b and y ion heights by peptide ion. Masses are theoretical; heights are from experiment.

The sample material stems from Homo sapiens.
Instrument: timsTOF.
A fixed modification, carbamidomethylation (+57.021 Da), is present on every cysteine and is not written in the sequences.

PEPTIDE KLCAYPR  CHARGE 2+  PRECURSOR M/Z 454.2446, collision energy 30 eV
mass 779.387, i 100, label y6
mass 733.370, i 13, label b6
mass 666.303, i 95, label y5
mass 506.272, i 36, label y4
mass 435.235, i 26, label y3
mass 402.217, i 22, label b3
mass 272.172, i 14, label y2

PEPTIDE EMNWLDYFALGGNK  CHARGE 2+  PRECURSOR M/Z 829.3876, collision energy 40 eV
mass 1283.642, i 51, label y11
mass 1097.563, i 30, label y10
mass 984.479, i 64, label y9
mass 869.452, i 44, label y8
mass 789.324, i 31, label b6
mass 706.388, i 77, label y7
mass 674.297, i 52, label b5
mass 561.213, i 42, label b4
mass 559.320, i 77, label y6
mass 488.283, i 58, label y5
mass 375.199, i 67, label y4
mass 375.133, i 100, label b3
mass 261.090, i 88, label b2

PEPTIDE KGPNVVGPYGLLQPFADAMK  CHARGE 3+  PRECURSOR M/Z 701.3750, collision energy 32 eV
mass 1323.742, i 45, label b13
mass 1082.599, i 72, label b11
mass 1020.518, i 60, label y9
mass 969.515, i 61, label b10
mass 959.001, i 51, label y18^2
mass 912.494, i 53, label b9
mass 907.434, i 25, label y8
mass 803.919, i 64, label y15^2
mass 779.376, i 35, label y7
mass 682.323, i 39, label y6
mass 652.378, i 37, label b7
mass 595.356, i 61, label b6
mass 541.803, i 55, label b11^2
mass 485.261, i 67, label b10^2
mass 390.191, i 100, label y7^2
mass 349.190, i 81, label y3
mass 341.665, i 91, label y6^2
mass 326.692, i 65, label b7^2

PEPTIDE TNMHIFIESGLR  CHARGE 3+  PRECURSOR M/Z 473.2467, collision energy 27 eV
mass 658.843, i 71, label y11^2
mass 561.299, i 69, label y5
mass 484.197, i 99, label b4
mass 432.257, i 100, label y4
mass 345.224, i 92, label y3